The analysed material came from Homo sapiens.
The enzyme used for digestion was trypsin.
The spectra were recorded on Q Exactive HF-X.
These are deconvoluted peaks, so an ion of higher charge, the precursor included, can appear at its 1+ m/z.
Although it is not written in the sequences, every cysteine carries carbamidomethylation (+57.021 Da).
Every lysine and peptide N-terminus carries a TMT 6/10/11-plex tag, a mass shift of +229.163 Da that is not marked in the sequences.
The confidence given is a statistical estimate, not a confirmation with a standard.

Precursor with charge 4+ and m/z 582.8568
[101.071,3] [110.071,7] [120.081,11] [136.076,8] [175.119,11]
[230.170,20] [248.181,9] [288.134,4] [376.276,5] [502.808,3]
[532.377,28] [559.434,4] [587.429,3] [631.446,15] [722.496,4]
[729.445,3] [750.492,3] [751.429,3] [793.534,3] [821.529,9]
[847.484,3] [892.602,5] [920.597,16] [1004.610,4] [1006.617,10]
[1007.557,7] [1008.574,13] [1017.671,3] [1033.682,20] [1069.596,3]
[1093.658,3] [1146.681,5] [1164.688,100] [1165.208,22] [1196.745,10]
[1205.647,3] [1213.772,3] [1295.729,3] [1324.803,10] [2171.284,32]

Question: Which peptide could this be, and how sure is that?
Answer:
1) KYAVLYQPLFDKR (99%)

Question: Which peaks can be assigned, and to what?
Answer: 101.071 Imm-Q; 120.081 Imm-F; 136.076 Imm-Y; 175.119 y1; 230.170 cleaved tag; 502.808 y6²⁺; 532.377 y2; 559.434 a1; 587.429 b1; 722.496 a2; 750.492 b2; 793.534 a3; 821.529 b3; 892.602 a4; 920.597 b4; 1004.610 y6; 1033.682 b5; 1196.745 b6; 1295.729 y8; 1324.803 b7

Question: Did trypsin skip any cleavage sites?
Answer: 2 found, after K1 and K12.

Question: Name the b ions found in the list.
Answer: b1, b2, b3, b4, b5, b6 and b7.